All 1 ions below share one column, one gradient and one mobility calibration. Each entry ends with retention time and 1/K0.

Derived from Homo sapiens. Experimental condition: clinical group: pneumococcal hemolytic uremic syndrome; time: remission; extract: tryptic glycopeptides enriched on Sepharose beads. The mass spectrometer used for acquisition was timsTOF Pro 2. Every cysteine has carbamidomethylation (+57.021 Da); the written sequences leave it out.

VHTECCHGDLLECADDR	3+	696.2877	8.1	0.898